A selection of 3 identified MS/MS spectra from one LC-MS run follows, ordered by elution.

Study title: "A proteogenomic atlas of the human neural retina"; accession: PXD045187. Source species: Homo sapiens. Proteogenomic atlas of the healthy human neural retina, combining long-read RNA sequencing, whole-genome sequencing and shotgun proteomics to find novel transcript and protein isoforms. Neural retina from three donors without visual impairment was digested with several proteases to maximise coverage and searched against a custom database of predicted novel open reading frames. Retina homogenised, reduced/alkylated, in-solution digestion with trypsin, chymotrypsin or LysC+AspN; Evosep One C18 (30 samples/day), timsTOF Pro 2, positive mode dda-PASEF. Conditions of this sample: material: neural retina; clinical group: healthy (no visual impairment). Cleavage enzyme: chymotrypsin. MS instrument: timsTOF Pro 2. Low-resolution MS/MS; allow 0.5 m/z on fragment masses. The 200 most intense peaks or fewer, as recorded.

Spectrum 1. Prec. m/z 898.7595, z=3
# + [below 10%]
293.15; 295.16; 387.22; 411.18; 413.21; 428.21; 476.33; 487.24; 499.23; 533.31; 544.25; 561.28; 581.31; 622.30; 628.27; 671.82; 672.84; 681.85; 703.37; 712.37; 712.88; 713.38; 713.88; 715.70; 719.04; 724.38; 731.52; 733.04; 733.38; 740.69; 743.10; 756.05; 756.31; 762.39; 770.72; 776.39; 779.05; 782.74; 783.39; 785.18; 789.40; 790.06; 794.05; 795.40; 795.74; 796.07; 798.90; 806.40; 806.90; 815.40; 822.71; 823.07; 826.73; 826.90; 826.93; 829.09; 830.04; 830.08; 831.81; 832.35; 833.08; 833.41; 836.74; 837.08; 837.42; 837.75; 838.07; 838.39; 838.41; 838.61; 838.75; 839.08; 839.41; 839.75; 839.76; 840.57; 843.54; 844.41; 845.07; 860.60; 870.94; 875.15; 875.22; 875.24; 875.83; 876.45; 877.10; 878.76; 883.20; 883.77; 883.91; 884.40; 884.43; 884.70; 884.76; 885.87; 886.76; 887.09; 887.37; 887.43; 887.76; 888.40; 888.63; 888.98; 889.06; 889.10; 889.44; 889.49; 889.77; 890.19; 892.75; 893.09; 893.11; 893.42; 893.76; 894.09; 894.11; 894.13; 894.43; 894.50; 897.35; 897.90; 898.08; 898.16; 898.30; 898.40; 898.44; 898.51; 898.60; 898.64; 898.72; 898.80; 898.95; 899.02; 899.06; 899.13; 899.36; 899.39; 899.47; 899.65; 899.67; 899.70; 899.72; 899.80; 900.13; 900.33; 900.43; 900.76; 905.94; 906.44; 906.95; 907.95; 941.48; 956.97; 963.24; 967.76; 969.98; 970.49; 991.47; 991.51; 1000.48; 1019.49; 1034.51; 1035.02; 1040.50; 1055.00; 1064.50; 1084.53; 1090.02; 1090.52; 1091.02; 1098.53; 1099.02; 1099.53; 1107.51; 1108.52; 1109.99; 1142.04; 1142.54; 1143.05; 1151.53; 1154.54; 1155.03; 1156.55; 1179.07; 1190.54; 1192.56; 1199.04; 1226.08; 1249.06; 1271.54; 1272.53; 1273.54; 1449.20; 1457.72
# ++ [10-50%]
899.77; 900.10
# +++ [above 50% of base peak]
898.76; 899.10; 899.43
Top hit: ADLSEAANRNNDALRQAKQESTEY
P(correct): 99%
Calculated monoisotopic mass: 2693.2641 Da
Intensity explained: 2%
Peak assignments:
m/z 499.23: y4
m/z 628.27: y5
m/z 756.31: y6
m/z 884.43: y7
m/z 712.37: y12++
m/z 1055.00: y18++
m/z 836.74: y22+++
m/z 387.22: b4
m/z 1156.55: b11
m/z 1271.54: b12
m/z 906.44: b17++
m/z 970.49: b18++
m/z 1034.51: b19++
m/z 1099.02: b20++
m/z 1142.04: b21++
m/z 1192.56: b22++
m/z 795.74: b22+++
m/z 838.75: b23+++
m/z 293.15: y2-H2O
m/z 893.09: precursor-H2O+++

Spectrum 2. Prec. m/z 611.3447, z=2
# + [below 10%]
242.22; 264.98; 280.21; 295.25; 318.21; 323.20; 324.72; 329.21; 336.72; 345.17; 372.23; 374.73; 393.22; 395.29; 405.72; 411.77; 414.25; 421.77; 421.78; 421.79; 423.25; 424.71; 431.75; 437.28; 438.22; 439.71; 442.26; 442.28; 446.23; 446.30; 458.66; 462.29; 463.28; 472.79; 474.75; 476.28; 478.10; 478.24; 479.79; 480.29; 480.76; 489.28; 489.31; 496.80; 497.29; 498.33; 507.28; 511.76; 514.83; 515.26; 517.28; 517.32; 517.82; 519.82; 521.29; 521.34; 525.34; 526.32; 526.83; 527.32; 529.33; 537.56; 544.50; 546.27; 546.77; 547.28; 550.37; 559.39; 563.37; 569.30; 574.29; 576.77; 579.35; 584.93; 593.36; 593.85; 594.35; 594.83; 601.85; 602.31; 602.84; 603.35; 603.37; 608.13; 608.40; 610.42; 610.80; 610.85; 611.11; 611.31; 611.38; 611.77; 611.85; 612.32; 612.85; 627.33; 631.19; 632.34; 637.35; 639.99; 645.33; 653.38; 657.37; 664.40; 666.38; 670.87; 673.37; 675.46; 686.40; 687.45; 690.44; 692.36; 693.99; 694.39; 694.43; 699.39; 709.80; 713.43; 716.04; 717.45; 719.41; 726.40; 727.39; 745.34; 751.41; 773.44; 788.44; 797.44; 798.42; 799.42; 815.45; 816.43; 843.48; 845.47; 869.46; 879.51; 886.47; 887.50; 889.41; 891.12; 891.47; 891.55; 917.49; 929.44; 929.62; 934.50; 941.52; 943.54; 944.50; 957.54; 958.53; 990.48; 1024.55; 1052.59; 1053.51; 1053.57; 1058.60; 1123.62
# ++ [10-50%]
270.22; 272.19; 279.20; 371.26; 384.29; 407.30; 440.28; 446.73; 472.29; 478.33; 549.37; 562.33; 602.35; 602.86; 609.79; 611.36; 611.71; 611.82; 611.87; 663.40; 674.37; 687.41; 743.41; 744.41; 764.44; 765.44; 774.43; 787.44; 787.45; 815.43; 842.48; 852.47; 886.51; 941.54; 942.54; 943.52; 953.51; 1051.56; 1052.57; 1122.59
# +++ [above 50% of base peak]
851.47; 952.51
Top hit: VAVTSTNAAKIF
P(correct): 99%
Calculated monoisotopic mass: 1220.6765 Da
Intensity explained: 34%
Peak assignments:
m/z 279.20: y2
m/z 407.30: y3
m/z 478.33: y4
m/z 549.37: y5
m/z 663.40: y6
m/z 764.44: y7
m/z 851.47: y8
m/z 952.51: y9
m/z 1051.56: y10
m/z 1122.59: y11
m/z 270.22: b3
m/z 371.26: b4
m/z 559.39: b6
m/z 673.37: b7
m/z 744.41: b8
m/z 815.43: b9
m/z 934.50: y9-H2O
m/z 440.28: b5-H2O
m/z 726.40: b8-H2O
m/z 797.44: b9-H2O
m/z 798.42: b9-NH3
m/z 242.22: a3
m/z 787.44: a9
m/z 602.35: precursor-H2O++
m/z 372.23: b4 M+1
m/z 550.37: y5 M+1
m/z 664.40: y6 M+1
m/z 745.34: b8 M+1
m/z 799.42: b9-NH3 M+1
m/z 852.47: y8 M+1
m/z 953.51: y9 M+1
m/z 1052.57: y10 M+1
m/z 1123.62: y11 M+1

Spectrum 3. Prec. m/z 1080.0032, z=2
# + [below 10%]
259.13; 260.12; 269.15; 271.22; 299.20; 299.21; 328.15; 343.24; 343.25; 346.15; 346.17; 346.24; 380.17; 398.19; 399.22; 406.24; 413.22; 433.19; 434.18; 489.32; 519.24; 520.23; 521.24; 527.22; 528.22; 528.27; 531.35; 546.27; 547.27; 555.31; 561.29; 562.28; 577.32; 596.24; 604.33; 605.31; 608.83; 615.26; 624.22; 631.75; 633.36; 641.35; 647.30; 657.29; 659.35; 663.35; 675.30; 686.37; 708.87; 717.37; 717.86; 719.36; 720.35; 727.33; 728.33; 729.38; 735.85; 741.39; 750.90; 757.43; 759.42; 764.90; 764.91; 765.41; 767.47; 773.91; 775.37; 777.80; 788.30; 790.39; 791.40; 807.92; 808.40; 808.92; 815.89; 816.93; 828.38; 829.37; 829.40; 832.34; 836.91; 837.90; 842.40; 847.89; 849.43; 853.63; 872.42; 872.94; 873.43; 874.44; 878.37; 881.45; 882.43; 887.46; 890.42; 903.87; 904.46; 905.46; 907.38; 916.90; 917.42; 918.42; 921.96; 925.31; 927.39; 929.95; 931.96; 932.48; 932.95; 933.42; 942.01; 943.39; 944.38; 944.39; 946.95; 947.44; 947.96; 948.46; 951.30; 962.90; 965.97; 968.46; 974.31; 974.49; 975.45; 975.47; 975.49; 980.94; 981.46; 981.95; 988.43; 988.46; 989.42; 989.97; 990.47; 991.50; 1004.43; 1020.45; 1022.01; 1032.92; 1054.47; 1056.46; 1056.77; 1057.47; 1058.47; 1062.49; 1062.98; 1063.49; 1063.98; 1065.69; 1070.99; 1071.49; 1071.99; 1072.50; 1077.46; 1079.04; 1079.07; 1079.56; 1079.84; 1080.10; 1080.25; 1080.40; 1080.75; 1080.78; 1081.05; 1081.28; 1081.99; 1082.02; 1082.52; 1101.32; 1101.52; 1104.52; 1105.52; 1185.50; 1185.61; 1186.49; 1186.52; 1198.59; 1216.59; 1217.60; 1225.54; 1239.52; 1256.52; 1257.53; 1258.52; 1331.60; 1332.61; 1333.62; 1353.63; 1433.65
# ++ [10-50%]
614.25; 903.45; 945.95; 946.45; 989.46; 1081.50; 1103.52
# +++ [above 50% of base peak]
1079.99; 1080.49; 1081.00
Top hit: AKAAFDDAIAELDTLSEESY
P(correct): 99%
Calculated monoisotopic mass: 2157.9954 Da
Intensity explained: 21%
Peak assignments:
m/z 269.15: y2
m/z 398.19: y3
m/z 527.22: y4
m/z 614.25: y5
m/z 727.33: y6
m/z 828.38: y7
m/z 943.39: y8
m/z 1056.46: y9
m/z 1185.50: y10
m/z 1256.52: y11
m/z 271.22: b3
m/z 489.32: b5
m/z 604.33: b6
m/z 719.36: b7
m/z 790.39: b8
m/z 903.45: b9
m/z 974.49: b10
m/z 1103.52: b11
m/z 1216.59: b12
m/z 1331.60: b13
m/z 945.95: b18++
m/z 989.46: b19++
m/z 380.17: y3-H2O
m/z 596.24: y5-H2O
m/z 1198.59: b12-H2O
m/z 1071.49: precursor-H2O++
m/z 399.22: y3 M+1
m/z 528.22: y4 M+1
m/z 615.26: y5 M+1
m/z 791.40: b8 M+1
m/z 829.37: y7 M+1
m/z 944.38: y8 M+1
m/z 975.45: b10 M+1
m/z 1104.52: b11 M+1
m/z 1257.53: y11 M+1